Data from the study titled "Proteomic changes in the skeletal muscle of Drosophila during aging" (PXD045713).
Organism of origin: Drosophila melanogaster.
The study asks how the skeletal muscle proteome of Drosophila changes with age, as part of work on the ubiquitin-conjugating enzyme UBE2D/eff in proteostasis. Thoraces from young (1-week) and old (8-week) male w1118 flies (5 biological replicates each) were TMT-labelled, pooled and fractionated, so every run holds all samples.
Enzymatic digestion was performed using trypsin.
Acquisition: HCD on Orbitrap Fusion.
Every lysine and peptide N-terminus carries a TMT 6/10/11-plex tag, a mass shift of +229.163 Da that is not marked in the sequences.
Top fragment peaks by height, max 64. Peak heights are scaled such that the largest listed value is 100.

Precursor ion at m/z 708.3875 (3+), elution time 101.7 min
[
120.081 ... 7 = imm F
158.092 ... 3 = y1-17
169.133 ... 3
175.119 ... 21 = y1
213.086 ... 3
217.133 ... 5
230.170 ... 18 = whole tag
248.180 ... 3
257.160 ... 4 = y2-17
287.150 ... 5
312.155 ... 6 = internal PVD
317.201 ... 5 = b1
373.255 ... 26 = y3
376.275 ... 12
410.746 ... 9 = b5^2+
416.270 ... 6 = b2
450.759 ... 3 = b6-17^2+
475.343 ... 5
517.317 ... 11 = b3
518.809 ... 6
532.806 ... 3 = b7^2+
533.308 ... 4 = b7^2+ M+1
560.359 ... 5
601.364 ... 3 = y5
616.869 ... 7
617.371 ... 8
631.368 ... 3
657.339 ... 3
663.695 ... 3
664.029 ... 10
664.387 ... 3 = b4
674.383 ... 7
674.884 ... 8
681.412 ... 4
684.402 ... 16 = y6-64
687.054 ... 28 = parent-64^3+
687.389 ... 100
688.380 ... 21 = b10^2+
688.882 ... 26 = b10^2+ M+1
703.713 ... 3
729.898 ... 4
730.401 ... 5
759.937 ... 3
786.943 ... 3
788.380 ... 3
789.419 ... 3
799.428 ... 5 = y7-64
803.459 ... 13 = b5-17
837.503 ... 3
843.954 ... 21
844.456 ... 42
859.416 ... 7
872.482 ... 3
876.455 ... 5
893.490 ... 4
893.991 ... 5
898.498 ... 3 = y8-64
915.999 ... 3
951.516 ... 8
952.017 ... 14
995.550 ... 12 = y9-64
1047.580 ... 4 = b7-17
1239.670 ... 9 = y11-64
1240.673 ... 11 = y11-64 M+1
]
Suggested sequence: SVTFRPFPVDM(+15.99)LDVVR (confidence 99%)
Elemental formula: C94[13C]4H156N23[15N]O26S
Measured neutral mass: 2122.141 Da
Residues the ladder does not order: P6-F7, P8-D10, L12-D13
Likely co-fragmented peptide: SQPDMAIM(+15.99)AVNTFVK (3+, m/z 709.38): 376.275 (y1), 475.343 (y2), 657.339 (b4), 788.380 (b5), 837.503 (y5), 859.416 (b6)